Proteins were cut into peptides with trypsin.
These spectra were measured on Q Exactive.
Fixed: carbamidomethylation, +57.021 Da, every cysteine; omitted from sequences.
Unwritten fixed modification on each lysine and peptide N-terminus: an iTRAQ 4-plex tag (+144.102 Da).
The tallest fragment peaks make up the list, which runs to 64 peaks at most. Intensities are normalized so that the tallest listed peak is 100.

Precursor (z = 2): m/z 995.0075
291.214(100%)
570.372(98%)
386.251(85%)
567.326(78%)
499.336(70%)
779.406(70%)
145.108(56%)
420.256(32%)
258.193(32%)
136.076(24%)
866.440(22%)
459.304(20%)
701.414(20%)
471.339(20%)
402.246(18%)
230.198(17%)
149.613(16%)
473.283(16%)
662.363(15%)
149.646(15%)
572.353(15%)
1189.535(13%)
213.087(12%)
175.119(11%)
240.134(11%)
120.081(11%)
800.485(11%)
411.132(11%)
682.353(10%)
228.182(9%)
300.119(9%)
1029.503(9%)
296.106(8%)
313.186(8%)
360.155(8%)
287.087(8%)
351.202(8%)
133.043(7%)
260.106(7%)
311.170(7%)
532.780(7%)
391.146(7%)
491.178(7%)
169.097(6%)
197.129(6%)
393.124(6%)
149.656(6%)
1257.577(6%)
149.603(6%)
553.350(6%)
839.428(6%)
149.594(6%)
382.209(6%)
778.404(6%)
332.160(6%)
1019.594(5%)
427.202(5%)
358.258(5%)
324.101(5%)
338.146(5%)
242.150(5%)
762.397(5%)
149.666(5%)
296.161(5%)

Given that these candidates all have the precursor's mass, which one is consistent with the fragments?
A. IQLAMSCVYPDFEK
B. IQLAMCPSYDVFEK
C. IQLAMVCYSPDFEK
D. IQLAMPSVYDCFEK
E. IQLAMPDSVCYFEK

C fits best. The b and y ion matches total 10 for A, 8 for B, 14 for C, 8 for D and 8 for E.

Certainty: 99%
Assigned peaks: 120.08 imm F, 133.04 imm C(cam), 136.08 imm Y, 145.11 intact tag, 213.09 int(PD), 230.20 a1, 242.15 int(QL), 258.19 b1, 260.11 int(VC), 291.21 y1, 296.11 int(CY-CO), 300.12 int(SPD), 313.19 int(QLA), 324.10 int(CY), 358.26 a2, 360.16 int(PDF), 386.25 b2, 391.15 int(MVC), 393.12 int(CYS-H2O), 402.25 y2-H2O, 411.13 int(CYS), 420.26 y2, 471.34 a3, 499.34 b3, 553.35 b4-NH3, 567.33 y3, 570.37 b4, 682.35 y4, 701.41 b5, 779.41 y5, 800.49 b6, 866.44 y6, 1029.50 y7, 1189.54 y8